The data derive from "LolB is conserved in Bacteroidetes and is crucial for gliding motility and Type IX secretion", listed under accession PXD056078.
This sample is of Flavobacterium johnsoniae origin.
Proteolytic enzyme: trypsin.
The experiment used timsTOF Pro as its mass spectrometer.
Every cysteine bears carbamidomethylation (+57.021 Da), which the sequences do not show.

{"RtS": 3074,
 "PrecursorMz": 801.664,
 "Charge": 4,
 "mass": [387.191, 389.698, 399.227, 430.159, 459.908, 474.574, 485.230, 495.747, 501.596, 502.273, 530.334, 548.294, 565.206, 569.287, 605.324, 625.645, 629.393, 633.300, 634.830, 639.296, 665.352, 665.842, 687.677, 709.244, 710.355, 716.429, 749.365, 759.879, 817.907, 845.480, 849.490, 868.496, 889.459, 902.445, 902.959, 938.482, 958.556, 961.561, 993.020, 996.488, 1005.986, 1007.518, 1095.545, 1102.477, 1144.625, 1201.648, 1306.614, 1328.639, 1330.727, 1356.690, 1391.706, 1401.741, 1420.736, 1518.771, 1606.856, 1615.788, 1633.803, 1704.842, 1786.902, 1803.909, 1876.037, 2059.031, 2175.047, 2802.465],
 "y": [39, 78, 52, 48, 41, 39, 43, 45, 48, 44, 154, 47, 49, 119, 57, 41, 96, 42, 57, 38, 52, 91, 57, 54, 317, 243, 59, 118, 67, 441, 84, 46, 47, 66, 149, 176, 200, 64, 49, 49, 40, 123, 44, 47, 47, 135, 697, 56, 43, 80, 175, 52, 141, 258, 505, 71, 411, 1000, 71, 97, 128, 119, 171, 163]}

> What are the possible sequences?
HTVFGHVVEGQDIVDAVAQGDALESVEIIR
ID confidence: very strong, 99%
Alternative assignments: none

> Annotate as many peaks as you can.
{"b16": 1704.842, "b12": 1306.614, "y7": 845.480, "b15": 1633.803, "b13^2+": 710.355, "b14": 1518.771, "y6": 716.429, "y8": 958.556, "b21": 2175.047, "y4": 530.334, "y11": 1201.648, "b14^2+": 759.879, "b17": 1803.909, "y5": 629.393, "b7^2+": 389.698, "b17-NH3": 1786.902, "b15-H2O": 1615.788, "b17^2+": 902.445, "b22^3+": 749.365, "b26-H2O^2+": 1328.639, "IVDA internal": 399.227, "y12^2+": 665.352, "EGQD internal": 430.159, "y10": 1144.625, "b18^3+": 625.645}

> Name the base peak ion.
m/z 1704.842 is labelled b16, which refers to the first 16 residues (HTVFGHVVEGQDIVDA), charge 1+.

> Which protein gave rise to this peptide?
Peptidyl-prolyl cis-trans isomerase (SAMN05444388_10670, A0A1M5PVV8), residues 127 to 156.

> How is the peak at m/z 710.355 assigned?
The ion b13^2+ accounts for m/z 710.355: the first 13 residues (HTVFGHVVEGQDI), charge 2+.

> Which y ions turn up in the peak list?
y4, y5, y6, y7, y8, y10, y11 and y12.